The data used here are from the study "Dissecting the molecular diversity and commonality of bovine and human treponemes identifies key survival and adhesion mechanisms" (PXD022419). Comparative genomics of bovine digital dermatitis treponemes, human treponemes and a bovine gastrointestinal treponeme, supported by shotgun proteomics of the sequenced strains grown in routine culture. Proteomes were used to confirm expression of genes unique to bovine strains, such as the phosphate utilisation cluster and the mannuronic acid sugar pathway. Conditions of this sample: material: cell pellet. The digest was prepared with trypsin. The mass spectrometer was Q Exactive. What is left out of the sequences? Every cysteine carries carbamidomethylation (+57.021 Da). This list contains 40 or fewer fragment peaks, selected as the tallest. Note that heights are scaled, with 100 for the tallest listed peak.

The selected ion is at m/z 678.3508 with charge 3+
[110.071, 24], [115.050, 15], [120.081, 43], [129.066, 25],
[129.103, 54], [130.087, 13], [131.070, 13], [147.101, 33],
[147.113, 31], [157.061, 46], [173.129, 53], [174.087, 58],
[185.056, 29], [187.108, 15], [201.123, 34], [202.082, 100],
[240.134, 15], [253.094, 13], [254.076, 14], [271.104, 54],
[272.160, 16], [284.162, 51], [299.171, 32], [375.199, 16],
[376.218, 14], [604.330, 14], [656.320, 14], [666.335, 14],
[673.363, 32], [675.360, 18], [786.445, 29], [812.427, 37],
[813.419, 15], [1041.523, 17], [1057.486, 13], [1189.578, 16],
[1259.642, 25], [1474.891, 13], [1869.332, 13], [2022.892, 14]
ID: NSSLTSLAAFTQHALDTQK
Estimated probability: 90%
PTMs: none | Elemental formula: C87H141N25O31 | Calculated mass: 2032.0225 Da | Mass error: +3.9 ppm | Protein match: Methyl-accepting chemotaxis protein (HMPREF9195_00325, A0AA87NN47) | Order not fixed by the main ion series: N1-S2, S3-A8, A9-F10, T11-Q12, L15-D16, T17-Q18
Ions assigned: 110.071 -> imm H, 120.081 -> imm F, 129.103 -> y1-H2O, 130.087 -> y1-NH3, 147.113 -> y1, 173.129 -> int(SL-CO), 174.087 -> a2, 185.056 -> b2-NH3, 201.123 -> int(SL), 202.082 -> b2, 271.104 -> b3-H2O, 272.160 -> int(SLA), 376.218 -> y3, 604.330 -> y5, 675.360 -> y6, 812.427 -> y7, 1041.523 -> y9, 1259.642 -> y11